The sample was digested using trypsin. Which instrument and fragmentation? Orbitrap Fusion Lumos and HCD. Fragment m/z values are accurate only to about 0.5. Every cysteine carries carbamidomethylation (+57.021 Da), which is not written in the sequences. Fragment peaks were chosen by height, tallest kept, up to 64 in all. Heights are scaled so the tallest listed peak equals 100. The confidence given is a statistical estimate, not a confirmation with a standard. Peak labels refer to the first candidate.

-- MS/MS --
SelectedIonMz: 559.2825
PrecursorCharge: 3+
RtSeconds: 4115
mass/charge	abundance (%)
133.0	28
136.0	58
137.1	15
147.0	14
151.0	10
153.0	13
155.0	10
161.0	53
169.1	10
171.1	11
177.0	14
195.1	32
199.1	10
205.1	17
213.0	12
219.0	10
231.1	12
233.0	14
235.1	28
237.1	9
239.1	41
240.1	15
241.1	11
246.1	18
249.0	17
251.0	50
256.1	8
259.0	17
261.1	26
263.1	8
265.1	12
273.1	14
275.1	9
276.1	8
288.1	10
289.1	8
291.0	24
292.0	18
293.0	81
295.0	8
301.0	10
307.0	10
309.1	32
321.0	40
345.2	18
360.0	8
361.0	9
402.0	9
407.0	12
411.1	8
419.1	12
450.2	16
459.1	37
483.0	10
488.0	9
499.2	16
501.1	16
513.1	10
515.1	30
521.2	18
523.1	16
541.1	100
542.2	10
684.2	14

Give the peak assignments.
136.0	imm(Y)
147.0	y1
235.1	a2
246.1	y2
263.1	b2
450.2	y4
521.2	y5 or y9++
684.2	y6

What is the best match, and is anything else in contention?
VYEKDDELYAGFVK
Conf.: almost certain, 99%

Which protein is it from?
Uncharacterized protein ORF194 (ORF194, F1D1L8, Vibrio phage), residues 74 to 87.

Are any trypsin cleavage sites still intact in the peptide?
Total missed: 1 (after K4).